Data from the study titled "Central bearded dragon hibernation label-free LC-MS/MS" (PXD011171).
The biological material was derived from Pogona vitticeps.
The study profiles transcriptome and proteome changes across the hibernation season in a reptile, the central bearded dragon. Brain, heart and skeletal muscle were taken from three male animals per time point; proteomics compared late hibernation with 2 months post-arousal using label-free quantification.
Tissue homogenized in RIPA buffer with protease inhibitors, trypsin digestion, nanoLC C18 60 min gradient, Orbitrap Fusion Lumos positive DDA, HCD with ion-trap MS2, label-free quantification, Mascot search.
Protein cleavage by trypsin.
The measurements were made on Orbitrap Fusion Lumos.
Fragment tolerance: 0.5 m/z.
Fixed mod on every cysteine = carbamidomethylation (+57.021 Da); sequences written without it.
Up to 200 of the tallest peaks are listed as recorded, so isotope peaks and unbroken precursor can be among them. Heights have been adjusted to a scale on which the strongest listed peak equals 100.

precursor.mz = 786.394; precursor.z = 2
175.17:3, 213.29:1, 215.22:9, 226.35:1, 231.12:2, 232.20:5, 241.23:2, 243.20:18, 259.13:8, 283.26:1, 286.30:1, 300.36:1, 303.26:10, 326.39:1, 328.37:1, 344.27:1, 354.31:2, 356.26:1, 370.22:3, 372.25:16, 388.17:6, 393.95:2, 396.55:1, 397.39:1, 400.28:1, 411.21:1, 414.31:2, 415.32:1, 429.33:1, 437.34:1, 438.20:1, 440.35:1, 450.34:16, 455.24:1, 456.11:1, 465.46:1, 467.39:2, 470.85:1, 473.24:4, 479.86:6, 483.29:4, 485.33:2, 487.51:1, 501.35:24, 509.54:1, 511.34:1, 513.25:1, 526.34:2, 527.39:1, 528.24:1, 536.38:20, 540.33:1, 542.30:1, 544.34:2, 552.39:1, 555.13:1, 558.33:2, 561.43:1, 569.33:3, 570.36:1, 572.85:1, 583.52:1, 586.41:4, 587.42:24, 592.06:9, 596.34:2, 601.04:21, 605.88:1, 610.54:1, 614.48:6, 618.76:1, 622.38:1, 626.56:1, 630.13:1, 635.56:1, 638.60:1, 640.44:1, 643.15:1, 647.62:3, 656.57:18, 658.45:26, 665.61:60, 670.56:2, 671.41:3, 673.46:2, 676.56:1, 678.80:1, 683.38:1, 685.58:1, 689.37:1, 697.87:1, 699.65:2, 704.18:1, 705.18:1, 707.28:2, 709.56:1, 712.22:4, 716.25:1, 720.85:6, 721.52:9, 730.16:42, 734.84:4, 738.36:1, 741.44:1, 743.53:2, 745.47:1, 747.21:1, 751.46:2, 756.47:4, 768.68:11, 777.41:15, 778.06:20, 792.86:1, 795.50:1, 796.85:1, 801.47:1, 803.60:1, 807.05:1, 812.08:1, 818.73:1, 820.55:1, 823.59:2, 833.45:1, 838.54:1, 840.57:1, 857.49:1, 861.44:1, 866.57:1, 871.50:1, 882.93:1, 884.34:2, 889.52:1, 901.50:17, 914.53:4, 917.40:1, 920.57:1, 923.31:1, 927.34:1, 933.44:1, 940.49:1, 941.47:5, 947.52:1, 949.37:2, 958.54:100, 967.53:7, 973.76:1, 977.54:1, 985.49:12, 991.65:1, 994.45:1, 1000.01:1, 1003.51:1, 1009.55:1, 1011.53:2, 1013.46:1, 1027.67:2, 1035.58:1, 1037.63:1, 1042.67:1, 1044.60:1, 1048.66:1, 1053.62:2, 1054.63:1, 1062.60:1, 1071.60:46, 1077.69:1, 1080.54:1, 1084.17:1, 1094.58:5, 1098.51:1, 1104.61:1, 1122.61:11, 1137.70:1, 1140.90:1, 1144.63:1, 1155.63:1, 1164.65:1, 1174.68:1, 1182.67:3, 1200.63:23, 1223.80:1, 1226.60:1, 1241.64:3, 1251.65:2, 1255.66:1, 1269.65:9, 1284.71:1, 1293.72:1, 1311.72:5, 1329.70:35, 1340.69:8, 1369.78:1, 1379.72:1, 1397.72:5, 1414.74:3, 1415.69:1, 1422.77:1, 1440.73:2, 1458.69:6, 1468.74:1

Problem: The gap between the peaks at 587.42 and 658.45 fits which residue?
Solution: A gap of 71.03 fits alanine (A), residue mass 71.04.

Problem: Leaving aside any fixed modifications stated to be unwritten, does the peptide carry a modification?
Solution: None.

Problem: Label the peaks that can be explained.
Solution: 175.17: y1, 232.20: y2, 303.26: y3, 450.34: y4, 587.42: y5, 658.45: y6, 393.95: y7^2, 901.50: y8, 958.54: y9, 479.86: y9^2, 1071.60: y10, 536.38: y10^2, 1200.63: y11, 601.04: y11^2, 1329.70: y12, 665.61: y12^2, 1458.69: y13, 730.16: y13^2, 243.20: b2, 372.25: b3, 501.35: b4, 614.48: b5, 671.41: b6, 914.53: b8, 985.49: b9, 1122.61: b10, 1269.65: b11, 1340.69: b12, 1397.72: b13, 569.33: y5-H2O, 941.47: y9-NH3, 1182.67: y11-H2O, 592.06: y11-H2O^2, 1311.72: y12-H2O, 656.57: y12-H2O^2, 354.31: b3-H2O, 483.29: b4-H2O, 967.53: b9-H2O, 473.24: a4, 586.41: a5, 1094.58: a10, 1241.64: a11, 215.22: a2 or y2-NH3, 777.41: prec-H2O^2, 570.36: y5-H2O M+1

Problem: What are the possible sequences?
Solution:
#1 IEEELGDKAHFAGR, probability 99%